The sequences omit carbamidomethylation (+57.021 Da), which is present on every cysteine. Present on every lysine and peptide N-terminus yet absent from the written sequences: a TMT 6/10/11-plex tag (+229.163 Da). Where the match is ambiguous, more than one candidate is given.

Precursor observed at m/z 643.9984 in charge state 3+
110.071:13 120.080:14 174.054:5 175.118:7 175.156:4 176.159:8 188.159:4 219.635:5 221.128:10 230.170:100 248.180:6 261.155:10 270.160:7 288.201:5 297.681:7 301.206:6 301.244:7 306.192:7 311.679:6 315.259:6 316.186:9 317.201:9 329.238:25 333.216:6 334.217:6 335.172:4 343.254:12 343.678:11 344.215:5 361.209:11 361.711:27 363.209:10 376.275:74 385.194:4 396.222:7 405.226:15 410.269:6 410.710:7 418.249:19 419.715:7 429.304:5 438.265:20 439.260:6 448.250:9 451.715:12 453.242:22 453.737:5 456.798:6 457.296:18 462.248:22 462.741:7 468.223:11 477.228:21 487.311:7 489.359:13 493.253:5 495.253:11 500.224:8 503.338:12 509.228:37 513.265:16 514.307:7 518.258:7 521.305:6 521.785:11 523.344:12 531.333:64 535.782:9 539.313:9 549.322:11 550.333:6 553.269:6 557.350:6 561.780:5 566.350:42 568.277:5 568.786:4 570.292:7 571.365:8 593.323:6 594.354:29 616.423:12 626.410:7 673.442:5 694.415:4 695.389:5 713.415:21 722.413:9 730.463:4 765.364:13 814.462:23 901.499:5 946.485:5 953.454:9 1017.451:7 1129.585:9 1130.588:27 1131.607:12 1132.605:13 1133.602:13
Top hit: AHTM(+15.99)TDDVTFW(+3.99)K, probability 90%
PTMs: oxidation on M4 and oxidation to kynurenine on W11
Molecular formula: C80[13C]8H134N18[15N]2O26S
Calculated monoisotopic mass: 1928.9708 Da
Mass error: +1.3 ppm
Intensity explained: 36%
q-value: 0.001
Precursor neutral mass: 1928.973 Da
Order taken from the database: T5-D6
Fragment assignments: y1 at 376.275; y2 at 566.350; y3 at 713.415; y4 at 814.462; b1 at 301.206; b2 at 438.265; b2(2+) at 219.635; b3 at 539.313; b3(2+) at 270.160; b4(2+) at 343.678; b6(2+) at 451.715; b7 at 1017.451; b7(2+) at 509.228; y2-17 at 549.322; b3-18 at 521.305; b3-18(2+) at 261.155; b5-18(2+) at 385.194; b7-64 at 953.454; b7-18(2+) at 500.224; a2 at 410.269; imm. H at 110.071; imm. F at 120.080; intact tag at 230.170

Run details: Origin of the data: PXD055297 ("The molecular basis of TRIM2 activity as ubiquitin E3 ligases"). Organisms in this study: Homo sapiens and Mus musculus. Conditions of this sample: method: TMT isobaric labelling, high pH reversed-phase fractionation, nanoLC-MS/MS DDA; fraction: fraction 11. Digested with trypsin. Note that fragmentation was by HCD.